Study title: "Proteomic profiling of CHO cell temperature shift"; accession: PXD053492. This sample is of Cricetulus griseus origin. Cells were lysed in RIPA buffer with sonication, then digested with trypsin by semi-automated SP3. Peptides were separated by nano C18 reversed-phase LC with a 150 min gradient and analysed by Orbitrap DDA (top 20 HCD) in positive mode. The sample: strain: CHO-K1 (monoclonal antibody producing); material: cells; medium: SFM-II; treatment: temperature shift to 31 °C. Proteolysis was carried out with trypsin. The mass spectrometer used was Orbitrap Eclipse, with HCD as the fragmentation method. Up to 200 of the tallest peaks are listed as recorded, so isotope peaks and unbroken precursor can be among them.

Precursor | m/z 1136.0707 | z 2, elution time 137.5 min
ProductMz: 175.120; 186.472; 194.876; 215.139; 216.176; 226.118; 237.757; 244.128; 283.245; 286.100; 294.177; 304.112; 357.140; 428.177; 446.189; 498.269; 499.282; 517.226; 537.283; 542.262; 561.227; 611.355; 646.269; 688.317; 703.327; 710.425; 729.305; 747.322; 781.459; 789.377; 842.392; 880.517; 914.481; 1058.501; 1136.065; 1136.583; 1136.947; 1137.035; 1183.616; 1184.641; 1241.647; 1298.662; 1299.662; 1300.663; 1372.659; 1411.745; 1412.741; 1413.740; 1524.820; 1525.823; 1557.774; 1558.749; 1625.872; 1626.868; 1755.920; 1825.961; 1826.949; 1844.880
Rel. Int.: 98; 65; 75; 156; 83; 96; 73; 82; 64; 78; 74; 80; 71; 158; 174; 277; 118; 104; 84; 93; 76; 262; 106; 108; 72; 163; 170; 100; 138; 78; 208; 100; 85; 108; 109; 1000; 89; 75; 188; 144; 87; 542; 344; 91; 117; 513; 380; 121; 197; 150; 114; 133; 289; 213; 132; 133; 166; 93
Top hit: SDTAAAETLIDSSEVAVIGFFK
Assignment confidence: 0.99
Elemental formula: C101H159N23O36; Monoisotopic mass: 2270.1318 Da; Cleavages seen: 14 of 21; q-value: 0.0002; Cleavage: one end was not made by the enzyme
Peak annotations: internal TL 215.139; internal TAA-H2O 226.118; internal TAA 244.128; b3-H2O 286.100; y2 294.177; b3 304.112; b4-H2O 357.140; b5-H2O 428.177; b5 446.189; y4 498.269; b6 517.226; y5 611.355; b7 646.269; y6 710.425; b8-H2O 729.305; b8 747.322; y7 781.459; b9-H2O 842.392; y8 880.517; prec++ 1136.065; y11 1183.616; y12 1298.662; y12 13C 1299.662; y12 13C2 1300.663; y13 1411.745; y13 13C 1412.741; y13 13C2 1413.740; y14 1524.820; y14 13C 1525.823; y15 1625.872; y15 13C 1626.868; y17 1825.961; y17 13C 1826.949